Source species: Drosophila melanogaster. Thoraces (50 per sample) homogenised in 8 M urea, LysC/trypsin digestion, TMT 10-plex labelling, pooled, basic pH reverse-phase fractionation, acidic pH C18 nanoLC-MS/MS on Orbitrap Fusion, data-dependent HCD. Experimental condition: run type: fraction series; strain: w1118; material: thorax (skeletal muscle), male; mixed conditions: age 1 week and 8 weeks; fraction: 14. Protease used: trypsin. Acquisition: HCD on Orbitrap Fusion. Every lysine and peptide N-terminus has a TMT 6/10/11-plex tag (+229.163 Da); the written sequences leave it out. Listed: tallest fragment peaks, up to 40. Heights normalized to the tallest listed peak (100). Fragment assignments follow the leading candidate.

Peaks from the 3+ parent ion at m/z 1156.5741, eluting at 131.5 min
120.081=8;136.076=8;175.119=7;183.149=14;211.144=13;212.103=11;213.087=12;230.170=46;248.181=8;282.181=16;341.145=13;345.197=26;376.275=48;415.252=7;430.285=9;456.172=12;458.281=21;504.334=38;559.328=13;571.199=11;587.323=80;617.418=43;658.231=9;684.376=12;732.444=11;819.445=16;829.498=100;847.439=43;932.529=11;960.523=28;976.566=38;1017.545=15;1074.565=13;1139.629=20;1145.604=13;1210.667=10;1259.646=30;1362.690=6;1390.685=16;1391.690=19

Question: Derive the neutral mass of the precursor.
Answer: 3466.700 Da, from (m/z − 1.00728) × 3.

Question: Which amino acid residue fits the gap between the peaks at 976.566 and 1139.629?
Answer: The interval measures 163.063 and matches tyrosine (Y), residue mass 163.063.

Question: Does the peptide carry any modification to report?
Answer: Negative.

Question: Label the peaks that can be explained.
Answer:
120.081  Imm-F
136.076  Imm-Y
183.149  internal PL-CO
211.144  internal PL
212.103  internal PN
213.087  internal PD
230.170  intact tag
282.181  internal PLA
341.145  internal PNE
345.197  b_1
376.275  y_1
415.252  y_5++
430.285  a_2
456.172  internal PNED
458.281  b_2
504.334  y_2
559.328  a_3
571.199  internal PNEDD
587.323  b_3
617.418  y_3
658.231  internal PNEDDS
684.376  b_4
732.444  y_4
819.445  a_5
829.498  y_5
847.439  b_5
932.529  a_6
960.523  b_6
976.566  y_6
1017.545  b_7
1074.565  b_8
1139.629  y_7
1145.604  b_9
1210.667  y_8
1259.646  b_10
1362.690  a_11
1390.685  b_11
1391.690  b_11 M+1

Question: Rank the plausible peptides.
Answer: {"DIEPYLGGANMPNEDDSPLAYFPDIQK": 0.99}